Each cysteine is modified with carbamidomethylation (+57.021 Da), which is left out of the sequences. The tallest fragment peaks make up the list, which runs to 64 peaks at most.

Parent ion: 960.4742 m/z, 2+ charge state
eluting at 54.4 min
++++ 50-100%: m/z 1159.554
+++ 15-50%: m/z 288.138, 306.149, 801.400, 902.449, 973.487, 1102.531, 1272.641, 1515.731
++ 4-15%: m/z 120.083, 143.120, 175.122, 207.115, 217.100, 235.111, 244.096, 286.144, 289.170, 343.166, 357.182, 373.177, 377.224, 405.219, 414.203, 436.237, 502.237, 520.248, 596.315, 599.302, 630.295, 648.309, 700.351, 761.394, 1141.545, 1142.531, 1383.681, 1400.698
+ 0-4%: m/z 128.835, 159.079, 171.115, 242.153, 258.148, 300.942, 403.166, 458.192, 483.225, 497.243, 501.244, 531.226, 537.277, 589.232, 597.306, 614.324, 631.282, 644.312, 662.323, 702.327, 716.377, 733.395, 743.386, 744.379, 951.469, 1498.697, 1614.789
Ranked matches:
  FSAVDQLGEATTTYFNR | 99%
Monoisotopic mass: 1918.9061 Da
Precursor mass error: +14.4 ppm
Backbone bonds with an ion: 14 of 16
Protein: Fe-S cluster assembly protein SufD (sufD, A0A5F0MEG0)
Order not fixed by the main ion series: F1-S2, F15-N16
Annotated peaks:
175.122: y1
436.237: y3
599.302: y4
700.351: y5
801.400: y6
902.449: y7
973.487: y8
1102.531: y9
1159.554: y10
1272.641: y11
1400.698: y12
1515.731: y13
1614.789: y14
235.111: b2
306.149: b3
405.219: b4
520.248: b5
648.309: b6
761.394: b7
1141.545: y10-H2O
1142.531: y10-NH3
1383.681: y12-NH3
1498.697: y13-NH3
217.100: b2-H2O
288.138: b3-H2O
502.237: b5-H2O
630.295: b6-H2O
631.282: b6-NH3
743.386: b7-H2O
207.115: a2
377.224: a4
733.395: a7
951.469: precursor-H2O++
143.120: internal-AV-CO
159.079: internal-SA
171.115: internal-AV
242.153: internal-QL
244.096: internal-DQ
258.148: internal-SAV
286.144: internal-AVD
343.166: internal-VDQ
357.182: internal-DQL
373.177: internal-SAVD
414.203: internal-AVDQ
120.083: imm F

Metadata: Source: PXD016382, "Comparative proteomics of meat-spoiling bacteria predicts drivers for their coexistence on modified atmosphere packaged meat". Sample details: material: bacterial cells; medium: meat simulation medium; time: exponential growth phase. The proteins had been digested by trypsin. Spectra from Q Exactive HF-X, fragmentation method HCD.